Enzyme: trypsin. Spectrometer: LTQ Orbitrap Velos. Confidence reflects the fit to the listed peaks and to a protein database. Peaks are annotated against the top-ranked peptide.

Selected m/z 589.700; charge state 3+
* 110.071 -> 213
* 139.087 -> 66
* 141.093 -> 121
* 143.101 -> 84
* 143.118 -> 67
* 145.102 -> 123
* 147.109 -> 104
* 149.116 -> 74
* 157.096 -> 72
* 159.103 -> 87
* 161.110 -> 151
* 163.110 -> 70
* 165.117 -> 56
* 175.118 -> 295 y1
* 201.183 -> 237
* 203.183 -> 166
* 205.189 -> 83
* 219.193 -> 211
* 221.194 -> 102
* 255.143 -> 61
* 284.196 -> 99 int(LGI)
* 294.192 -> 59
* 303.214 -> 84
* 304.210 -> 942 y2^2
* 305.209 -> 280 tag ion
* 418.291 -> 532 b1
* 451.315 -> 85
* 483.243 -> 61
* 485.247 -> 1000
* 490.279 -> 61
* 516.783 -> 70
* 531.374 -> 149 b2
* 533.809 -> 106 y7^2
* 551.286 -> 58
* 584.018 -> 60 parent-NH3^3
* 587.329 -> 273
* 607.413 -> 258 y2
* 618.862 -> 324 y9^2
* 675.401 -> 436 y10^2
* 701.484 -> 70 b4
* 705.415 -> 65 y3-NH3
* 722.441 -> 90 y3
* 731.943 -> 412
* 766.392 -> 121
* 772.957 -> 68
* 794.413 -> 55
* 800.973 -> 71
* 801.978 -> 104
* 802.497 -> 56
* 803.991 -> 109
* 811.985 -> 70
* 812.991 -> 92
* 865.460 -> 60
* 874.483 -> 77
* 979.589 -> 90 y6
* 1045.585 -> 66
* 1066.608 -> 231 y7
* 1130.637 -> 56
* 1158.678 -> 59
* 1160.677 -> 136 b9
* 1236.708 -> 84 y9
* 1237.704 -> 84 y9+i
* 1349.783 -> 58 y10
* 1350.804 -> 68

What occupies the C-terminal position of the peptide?
It is arginine (R).

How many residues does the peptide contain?
Its length is 11 residues.

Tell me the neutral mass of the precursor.
First m/z − 1.00728, then × 3: 1766.078 Da.

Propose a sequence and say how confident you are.
[iTRAQ8plex]-ILGISSAVDK[iTRAQ8plex]R [almost certain]

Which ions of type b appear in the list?
b1, b2, b4 and b9.

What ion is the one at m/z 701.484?
You are looking at b4 at m/z 701.484, which corresponds to the first 4 residues (ILGI), charge 1+.

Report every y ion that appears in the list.
y1, y2, y3, y6, y7, y9 and y10.

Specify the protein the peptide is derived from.
Acyl-CoA dehydrogenase/oxidase N-terminal domain-containing protein (PTTT1_LOCUS48436, A0A8J9SFM7), residues 8 to 18.